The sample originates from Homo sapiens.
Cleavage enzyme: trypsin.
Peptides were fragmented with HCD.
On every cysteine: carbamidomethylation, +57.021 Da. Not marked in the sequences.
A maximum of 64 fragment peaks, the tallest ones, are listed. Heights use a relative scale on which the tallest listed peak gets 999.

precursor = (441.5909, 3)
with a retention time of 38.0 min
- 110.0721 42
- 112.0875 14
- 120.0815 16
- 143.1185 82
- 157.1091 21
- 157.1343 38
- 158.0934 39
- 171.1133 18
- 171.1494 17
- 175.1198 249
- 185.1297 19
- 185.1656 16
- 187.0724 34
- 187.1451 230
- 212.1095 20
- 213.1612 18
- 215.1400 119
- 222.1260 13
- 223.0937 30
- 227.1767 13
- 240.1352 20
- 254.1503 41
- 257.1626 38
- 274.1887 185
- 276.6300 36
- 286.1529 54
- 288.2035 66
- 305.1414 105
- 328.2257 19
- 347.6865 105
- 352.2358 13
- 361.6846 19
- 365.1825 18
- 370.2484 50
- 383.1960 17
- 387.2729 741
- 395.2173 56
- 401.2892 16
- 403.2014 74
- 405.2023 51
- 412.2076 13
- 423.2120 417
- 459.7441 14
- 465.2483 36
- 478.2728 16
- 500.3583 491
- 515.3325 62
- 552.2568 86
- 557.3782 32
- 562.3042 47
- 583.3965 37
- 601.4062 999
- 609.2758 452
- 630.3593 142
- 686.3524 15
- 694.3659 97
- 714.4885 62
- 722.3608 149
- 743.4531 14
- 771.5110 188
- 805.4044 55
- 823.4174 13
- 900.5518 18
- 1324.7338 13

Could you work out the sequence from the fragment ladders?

Precursor record: m/z 441.5909 | charge 3+ | neutral mass 1321.751 Da.

Here is the y series, read from the C-terminus and starting from water plus a proton (19.018):
y1 175.1198: +156.1020 = R
y2 274.1887: +99.0689 = V
y3 387.2729: +113.0842 = L/I
y4 500.3583: +113.0854 = L/I
y5 601.4062: +101.0479 = T
y6 714.4885: +113.0823 = L/I
y7 771.5110: +57.0225 = G
y8 900.5518: +129.0408 = E
Step from the last y ion to MH+: 422.21 = a gap that this step does not resolve

b series read N-terminus first; origin at a proton (1.007):
b2 286.1529: +285.1456 = possibly E + R, or V + W (order not shown)
b3 423.2120: +137.0591 = H
b4 552.2568: +129.0448 = E
b5 609.2758: +57.0190 = G
b6 722.3608: +113.0850 = L/I

Result: <285.1456>HEGLTLLVR, incomplete where a mass is shown. L stands for leucine or isoleucine, which have the same mass.

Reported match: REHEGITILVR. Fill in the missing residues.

285.1456 Da is RE, whose residues add up to 285.144.
Total: 1321.747 Da calculated, 1321.751 Da from the precursor.

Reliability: confident
Annotation: y5 (601.4062), y3 (387.2729), y4 (500.3583), b5 (609.2758), b3 (423.2120), y1 (175.1198), int(IT-CO) (187.1451), y7 (771.5110), y2 (274.1887), b6 (722.3608), int(IT) (215.1400), b5++ (305.1414), a6 (694.3659), b4 (552.2568), int(GI-CO) (143.1185), b7-H2O++ (403.2014), y6 (714.4885), a3 (395.2173), b7-H2O (805.4044), b2 (286.1529), b3-H2O (405.2023), y3-NH3 (370.2484), Imm-H (110.0721), y1-NH3 (158.0934), y2-NH3 (257.1626), y5-H2O (583.3965), b4++ (276.6300), int(EG) (187.0724), y1-H2O (157.1091), b3++ (212.1095), int(ITI) (328.2257), b6++ (361.6846), int(GI) (171.1133), int(LV) (213.1612), y8 (900.5518), int(LV-CO) (185.1656), b8-H2O++ (459.7441), Imm-R-NH3 (112.0875), int(IL) (227.1767), b7++ (412.2076)